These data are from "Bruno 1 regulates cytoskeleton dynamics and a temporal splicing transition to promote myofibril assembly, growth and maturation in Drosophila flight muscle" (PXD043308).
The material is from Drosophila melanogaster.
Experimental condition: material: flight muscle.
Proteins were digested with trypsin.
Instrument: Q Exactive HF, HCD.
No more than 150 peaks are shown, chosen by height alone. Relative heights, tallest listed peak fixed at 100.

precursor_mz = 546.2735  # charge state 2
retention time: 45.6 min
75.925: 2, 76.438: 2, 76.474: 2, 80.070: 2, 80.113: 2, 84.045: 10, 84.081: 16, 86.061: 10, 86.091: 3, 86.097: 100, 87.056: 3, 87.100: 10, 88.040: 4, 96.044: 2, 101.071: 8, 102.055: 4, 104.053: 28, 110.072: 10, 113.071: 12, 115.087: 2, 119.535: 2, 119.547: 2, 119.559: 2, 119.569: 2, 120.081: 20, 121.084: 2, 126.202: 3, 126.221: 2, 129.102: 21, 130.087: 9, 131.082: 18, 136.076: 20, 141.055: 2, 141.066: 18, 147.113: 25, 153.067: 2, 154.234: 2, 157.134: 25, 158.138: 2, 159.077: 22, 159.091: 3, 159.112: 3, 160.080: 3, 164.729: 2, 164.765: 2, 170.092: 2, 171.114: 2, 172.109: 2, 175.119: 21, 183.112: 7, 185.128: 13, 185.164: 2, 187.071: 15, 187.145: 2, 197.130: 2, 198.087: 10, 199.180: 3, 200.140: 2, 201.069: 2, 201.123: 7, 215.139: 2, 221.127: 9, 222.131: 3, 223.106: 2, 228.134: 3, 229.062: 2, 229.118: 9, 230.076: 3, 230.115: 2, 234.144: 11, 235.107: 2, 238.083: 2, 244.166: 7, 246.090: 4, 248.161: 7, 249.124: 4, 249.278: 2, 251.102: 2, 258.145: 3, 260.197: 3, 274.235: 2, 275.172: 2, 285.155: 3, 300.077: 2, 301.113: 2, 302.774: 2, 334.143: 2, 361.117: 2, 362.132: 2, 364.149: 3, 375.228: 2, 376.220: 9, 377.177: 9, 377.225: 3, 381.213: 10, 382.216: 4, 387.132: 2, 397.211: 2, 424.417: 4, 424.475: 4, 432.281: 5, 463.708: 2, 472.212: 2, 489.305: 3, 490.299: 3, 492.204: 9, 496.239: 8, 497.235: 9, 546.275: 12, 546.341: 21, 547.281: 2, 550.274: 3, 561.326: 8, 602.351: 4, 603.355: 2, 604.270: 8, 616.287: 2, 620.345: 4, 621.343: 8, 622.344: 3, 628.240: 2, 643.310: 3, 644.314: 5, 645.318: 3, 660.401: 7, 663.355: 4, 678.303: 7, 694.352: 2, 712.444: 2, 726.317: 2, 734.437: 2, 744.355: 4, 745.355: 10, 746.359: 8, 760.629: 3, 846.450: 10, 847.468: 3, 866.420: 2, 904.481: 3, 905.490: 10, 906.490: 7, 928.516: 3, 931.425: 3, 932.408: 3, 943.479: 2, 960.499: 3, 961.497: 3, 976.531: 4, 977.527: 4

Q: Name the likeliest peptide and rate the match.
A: MNDAVEALTK [0.99]

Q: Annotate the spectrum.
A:
84.045,E-H2O immonium
84.081,K-NH3 immonium
86.097,L/I immonium
87.056,N immonium
87.100,L/I immonium 13C
88.040,D immonium
102.055,E immonium
104.053,M immonium
129.102,y1-H2O
130.087,y1-NH3
147.113,y1
229.062,b2-NH3
246.090,b2
248.161,y2
301.113,int(NDA)
361.117,b3
432.281,y4
546.275,p²⁺
561.326,y5
660.401,y6
846.450,y8
943.479,y9-NH3
960.499,y9
961.497,y9 13C
Probably mixed in: GTGETFDFSK/2 at m/z 544.75, with b2 159.077, y2 234.144, y3 381.213, y4 496.239, y5 643.310, y6 744.355